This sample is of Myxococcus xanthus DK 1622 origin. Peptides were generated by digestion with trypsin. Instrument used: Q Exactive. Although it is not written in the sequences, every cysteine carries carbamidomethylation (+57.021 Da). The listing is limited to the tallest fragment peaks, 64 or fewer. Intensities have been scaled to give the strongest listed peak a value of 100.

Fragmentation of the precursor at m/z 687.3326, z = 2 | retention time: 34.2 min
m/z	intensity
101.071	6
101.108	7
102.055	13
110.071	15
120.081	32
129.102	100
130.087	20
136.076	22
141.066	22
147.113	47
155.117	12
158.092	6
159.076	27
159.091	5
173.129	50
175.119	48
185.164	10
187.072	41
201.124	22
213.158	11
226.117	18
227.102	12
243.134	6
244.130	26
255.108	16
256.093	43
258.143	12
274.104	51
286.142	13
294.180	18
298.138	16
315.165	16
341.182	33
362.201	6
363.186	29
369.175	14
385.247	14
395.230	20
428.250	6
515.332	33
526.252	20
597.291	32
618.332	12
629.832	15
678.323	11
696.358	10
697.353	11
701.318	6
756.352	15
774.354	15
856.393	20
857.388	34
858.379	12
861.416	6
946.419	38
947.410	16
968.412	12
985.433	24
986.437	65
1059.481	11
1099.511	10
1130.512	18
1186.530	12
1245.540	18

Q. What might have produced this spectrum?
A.
#1 KDALGDSYETFK (0.99)

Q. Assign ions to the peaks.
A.
147.113: y1+
294.180: y2+
395.230: y3+
774.354: y6+
946.419: y8+
1059.481: y9+
1245.540: y11+
244.130: b2+
315.165: b3+
428.250: b4+
129.102: y1-H2O+
130.087: y1-NH3+
756.352: y6-H2O+
226.117: b2-H2O+
227.102: b2-NH3+
298.138: b3-NH3+
101.108: a1+
678.323: p-H2O++
286.142: int. LGD
102.055: Imm-E
120.081: Imm-F
136.076: Imm-Y